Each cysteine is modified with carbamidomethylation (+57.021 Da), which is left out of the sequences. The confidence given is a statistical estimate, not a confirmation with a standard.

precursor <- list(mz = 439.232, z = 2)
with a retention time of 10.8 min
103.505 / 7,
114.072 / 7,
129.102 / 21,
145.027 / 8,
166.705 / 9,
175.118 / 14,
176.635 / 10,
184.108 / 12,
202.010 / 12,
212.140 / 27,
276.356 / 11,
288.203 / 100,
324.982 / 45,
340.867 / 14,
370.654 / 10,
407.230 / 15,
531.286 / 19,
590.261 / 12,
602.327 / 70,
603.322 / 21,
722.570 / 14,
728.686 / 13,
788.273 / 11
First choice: M(ox)KAQDLR
P(correct): 0.98
Molecular formula: C35H64N12O12S; Calculated monoisotopic mass: 876.4487 Da; Matched intensity: 53%; Backbone bonds with an ion: 4 of 6; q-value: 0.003; Order not shown by the fragments: M1-K2, Q4-D5
Assignments: 175.118 y1; 212.140 b2-CH4SO; 288.203 y2; 407.230 prec-CH4SO++; 531.286 y4; 590.261 b5; 602.327 y5

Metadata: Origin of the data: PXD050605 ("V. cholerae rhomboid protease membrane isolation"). The sample is from Vibrio cholerae O1 biovar El Tor str. N16961. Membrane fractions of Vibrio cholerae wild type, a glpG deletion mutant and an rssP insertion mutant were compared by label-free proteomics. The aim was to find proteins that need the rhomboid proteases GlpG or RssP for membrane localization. Sample conditions: strain: N16961; material: membrane fraction; fraction: gel band 10. Digestion protease: trypsin. MS instrument: Orbitrap Fusion Lumos.